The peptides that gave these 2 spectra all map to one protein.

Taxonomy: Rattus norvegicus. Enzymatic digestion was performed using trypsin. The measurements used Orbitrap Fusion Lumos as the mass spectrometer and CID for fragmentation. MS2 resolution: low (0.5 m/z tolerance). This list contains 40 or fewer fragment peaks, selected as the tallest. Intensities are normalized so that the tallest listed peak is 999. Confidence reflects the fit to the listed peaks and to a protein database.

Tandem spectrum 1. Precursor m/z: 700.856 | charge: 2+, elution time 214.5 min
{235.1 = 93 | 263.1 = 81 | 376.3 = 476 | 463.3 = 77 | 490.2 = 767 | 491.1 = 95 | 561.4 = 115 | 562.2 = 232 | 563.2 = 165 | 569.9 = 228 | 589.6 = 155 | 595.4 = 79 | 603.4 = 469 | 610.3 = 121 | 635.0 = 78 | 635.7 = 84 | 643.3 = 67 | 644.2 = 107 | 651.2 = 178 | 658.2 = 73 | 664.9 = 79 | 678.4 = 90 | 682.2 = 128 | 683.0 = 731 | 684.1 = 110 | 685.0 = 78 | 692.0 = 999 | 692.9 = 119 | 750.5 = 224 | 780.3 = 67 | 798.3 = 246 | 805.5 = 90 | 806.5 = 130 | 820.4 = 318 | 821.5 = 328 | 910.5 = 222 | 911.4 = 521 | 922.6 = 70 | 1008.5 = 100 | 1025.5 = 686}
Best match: DFIDC[+57.0215]FLNK[+229.1629] - 99%
Peaks accounted for:
a2	235.1
b2	263.1
y1	376.3
a4	463.3
y2	490.2
y2 13C	491.1
y7^2	569.9
y3	603.4
y8^2	643.3
b5	651.2
parent-H2O^2	692.0
y4	750.5
b6-H2O	780.3
b6	798.3
y5	910.5
b7	911.4
y6-NH3	1008.5
y6	1025.5

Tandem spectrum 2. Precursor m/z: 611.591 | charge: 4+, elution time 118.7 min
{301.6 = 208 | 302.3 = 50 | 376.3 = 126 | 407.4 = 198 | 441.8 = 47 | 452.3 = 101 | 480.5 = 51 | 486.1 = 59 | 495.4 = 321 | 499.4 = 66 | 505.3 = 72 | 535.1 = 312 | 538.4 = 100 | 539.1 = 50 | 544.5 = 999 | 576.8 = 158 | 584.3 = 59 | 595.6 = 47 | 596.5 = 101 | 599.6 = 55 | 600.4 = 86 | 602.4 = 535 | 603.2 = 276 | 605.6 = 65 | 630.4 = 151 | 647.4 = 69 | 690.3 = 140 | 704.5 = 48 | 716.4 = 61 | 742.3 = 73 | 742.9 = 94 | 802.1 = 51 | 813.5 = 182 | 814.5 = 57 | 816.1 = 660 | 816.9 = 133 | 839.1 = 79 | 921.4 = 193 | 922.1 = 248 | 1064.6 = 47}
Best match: [+229.1629]-SSILHDDK[+229.1629]EFPNPEK[+229.1629] - 99%
Peaks accounted for:
y3^2	301.6
y1	376.3
y5^2	407.4
b6^2	441.8
b8^3	452.3
b9^3	495.4
y2	505.3
b10^3	544.5
b11^3	576.8
y3-H2O	584.3
y3	602.4
y3 13C	603.2
b4	630.4
b14^3	690.3
y4	716.4
b9^2	742.9
y5	813.5
y5 13C	814.5
b10^2	816.1
y10^2	839.1
b12^2	921.4

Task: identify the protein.
Cytochrome P450 2C11 (Cyp2c11, P08683).

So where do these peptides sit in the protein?
DFIDCFLNK (262-270), SSILHDDKEFPNPEK (392-406).

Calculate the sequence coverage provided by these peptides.
Out of 500 residues, 24; that is 5%.